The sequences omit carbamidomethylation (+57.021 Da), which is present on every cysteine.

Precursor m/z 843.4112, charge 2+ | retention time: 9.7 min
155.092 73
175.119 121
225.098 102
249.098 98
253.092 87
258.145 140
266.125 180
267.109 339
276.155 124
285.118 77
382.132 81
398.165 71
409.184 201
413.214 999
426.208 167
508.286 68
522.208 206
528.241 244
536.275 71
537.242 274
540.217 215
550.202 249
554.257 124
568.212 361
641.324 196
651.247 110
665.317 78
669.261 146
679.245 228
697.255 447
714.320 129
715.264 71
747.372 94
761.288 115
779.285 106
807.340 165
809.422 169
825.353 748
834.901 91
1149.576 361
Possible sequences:
#1 DGVHQPQQQHQQQK - about even
Neutral mass: 1684.808 Da
What each peak is:
y9: 1149.576
b4: 409.184
b5: 537.242
y2-NH3: 258.145
precursor-NH3^2: 834.901

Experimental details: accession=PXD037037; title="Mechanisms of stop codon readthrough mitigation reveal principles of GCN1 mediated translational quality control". Species in the dataset: Caenorhabditis elegans and Homo sapiens. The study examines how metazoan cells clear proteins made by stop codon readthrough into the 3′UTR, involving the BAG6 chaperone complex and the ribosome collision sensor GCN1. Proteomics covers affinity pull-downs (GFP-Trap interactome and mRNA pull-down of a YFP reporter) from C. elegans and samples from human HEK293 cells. Digest: trypsin. Instrument: Q Exactive HF, HCD.